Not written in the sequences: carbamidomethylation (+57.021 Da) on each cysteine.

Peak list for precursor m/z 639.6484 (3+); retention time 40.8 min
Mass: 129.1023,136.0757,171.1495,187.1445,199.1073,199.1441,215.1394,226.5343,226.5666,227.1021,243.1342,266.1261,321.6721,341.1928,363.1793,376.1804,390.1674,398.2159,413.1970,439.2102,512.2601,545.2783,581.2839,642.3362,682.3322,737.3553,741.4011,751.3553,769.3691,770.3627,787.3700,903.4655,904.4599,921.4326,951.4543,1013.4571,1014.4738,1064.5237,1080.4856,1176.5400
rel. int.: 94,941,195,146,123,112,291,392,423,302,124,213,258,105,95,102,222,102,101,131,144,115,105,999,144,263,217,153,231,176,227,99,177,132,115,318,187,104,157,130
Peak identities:
341.1928 → y3 +HGK
398.2159 → y4 +G
545.2783 → y5 +F
642.3362 → y6 +P
321.6721 → y6(2+)
741.4011 → y7 +V
904.4599 → y8 +Y
266.1261 → b2 +HQ
413.1970 → b3 +F
512.2601 → b4 +V
787.3700 → b7 +STS
1013.4571 → b9 +PE
1176.5400 → b10 +Y
129.1023 → y1-H2O
581.2839 → b5-H2O
682.3322 → b6-H2O
769.3691 → b7-H2O
751.3553 → b13-H2O(2+)
199.1073 → int. PE-CO
227.1021 → int. PE
390.1674 → int. PEY
439.2102 → int. PFGH
136.0757 → immonium Y
Assignment: HQFVSTSPEYVPFGHGK [0.99]
Precursor error: +0.9 ppm; Share of listed intensity explained: 64%; Backbone bonds with an ion: 10 of 16

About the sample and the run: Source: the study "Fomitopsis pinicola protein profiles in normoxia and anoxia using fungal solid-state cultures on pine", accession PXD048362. This sample is of Fomitopsis pinicola origin. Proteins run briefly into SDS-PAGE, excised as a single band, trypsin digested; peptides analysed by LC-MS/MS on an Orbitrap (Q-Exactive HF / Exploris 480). The sample was digested using trypsin. These spectra were measured on Orbitrap Exploris 480.